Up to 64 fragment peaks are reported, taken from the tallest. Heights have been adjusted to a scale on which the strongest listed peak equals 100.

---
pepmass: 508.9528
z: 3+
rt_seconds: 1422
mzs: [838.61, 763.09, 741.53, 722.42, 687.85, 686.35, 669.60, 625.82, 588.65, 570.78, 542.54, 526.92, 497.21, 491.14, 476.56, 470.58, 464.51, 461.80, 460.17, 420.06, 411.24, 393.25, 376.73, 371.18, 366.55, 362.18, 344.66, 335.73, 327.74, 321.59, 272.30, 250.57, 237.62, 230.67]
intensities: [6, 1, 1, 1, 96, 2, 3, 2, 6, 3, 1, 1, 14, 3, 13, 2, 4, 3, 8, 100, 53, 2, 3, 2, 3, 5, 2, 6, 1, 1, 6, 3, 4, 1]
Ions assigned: 376.73 -> y1 | 237.62 -> y2²⁺ | 838.61 -> y5 | 420.06 -> y5²⁺ | 588.65 -> b4 | 687.85 -> b5 | 371.18 -> y5-H3PO4²⁺ | 476.56 -> parent-H3PO4³⁺
Top candidate: (tmt)-SGLTVPTS(ph)PK(tmt)
Confidence: probable, 95%
Competing matches: (tmt)-SGLTVPT(ph)SPK(tmt) - outside chance, 5%
Too few site-determining ions to place the modification firmly.
Mods: a TMT 6/10/11-plex tag on the N-terminus, phosphorylation on S8 and a TMT 6/10/11-plex tag on K10
Precursor error: -0.0 ppm
Backbone bonds with an ion: 4 of 9
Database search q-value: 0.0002
Measured neutral mass: 1523.837 Da

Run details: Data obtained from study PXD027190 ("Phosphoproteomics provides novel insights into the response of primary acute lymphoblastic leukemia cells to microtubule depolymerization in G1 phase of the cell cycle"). This sample is of Homo sapiens origin. RIPA lysis, FASP trypsin/LysC digestion, TMT10-plex labelling, TiO2 and Fe-NTA phosphopeptide enrichment, basic pH RP fractionation into 18 super-fractions, nanoLC C18, Orbitrap Fusion Lumos SPS-MS3. Sample conditions: strain: ALL-5 primary acute lymphoblastic leukemia cells; material: cells (G1 phase, elutriated); health: acute lymphoblastic leukemia; medium: Iscove's Modified Dulbecco's Medium with supplements; extract: phosphopeptide enriched (TiO2 and Fe-NTA). Protease used: trypsin. Measured on Orbitrap Fusion Lumos. Low-resolution MS/MS; allow 0.5 m/z on fragment masses.